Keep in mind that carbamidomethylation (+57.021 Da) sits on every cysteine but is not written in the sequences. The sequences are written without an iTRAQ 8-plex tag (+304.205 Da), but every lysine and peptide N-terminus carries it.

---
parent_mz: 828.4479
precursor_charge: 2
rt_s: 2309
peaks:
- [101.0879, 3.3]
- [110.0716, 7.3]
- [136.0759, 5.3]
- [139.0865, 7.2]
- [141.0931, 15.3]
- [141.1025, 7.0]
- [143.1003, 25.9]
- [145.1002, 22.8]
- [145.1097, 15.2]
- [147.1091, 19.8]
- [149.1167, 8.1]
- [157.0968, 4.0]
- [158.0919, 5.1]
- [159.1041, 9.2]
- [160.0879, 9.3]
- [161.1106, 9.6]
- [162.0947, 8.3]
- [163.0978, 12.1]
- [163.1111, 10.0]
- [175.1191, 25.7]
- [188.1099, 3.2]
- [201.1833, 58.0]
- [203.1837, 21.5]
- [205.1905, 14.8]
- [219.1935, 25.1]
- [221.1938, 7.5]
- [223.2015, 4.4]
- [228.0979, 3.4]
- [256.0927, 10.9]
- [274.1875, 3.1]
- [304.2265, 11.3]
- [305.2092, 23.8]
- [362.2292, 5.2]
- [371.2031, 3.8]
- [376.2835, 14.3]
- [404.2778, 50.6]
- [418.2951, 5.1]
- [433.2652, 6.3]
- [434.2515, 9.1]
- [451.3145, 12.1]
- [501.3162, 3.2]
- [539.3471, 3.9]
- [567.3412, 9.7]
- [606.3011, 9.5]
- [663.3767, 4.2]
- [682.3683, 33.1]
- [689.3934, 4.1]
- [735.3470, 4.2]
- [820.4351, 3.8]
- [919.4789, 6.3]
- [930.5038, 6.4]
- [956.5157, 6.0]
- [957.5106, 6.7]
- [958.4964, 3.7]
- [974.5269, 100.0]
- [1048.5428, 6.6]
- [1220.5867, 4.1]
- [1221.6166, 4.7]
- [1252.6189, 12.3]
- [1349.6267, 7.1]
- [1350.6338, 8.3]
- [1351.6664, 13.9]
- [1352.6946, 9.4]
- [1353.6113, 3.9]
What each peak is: 175.12 [y1 +R], 274.19 [y2 +V], 501.32 [y4 +LN], 689.39 [y6 +ST], 974.53 [y9 +PST], 1252.62 [y11 +YD], 404.28 [b1 +V], 567.34 [b2 +Y], 682.37 [b3 +D], 158.09 [y1-NH3], 371.20 [y3-NH3], 956.52 [y9-H2O], 376.28 [a1], 539.35 [a2], 136.08 [Imm-Y], 957.51 [y9-H2O iso1]
Best hit: VYDPSTSTLNVR (secure)
Mods: only the fixed ones
Formula: C65[13C]7H118N19[15N]O24
Theoretical neutral mass: 1654.8833 Da
Explained intensity: 36%
From protein: Collagen alpha-1(XII) chain (COL12A1, Q99715)
Species: Homo sapiens
Observed mass: 1654.881 Da
Order not shown by the fragments: P4-T6, S7-T8, L9-N10

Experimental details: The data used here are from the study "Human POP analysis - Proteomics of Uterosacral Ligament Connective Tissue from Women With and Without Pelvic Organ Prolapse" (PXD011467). Taxon: Homo sapiens. Conditions of this sample: material: uterosacral ligament connective tissue. Digestion enzyme: trypsin. Run on Q Exactive.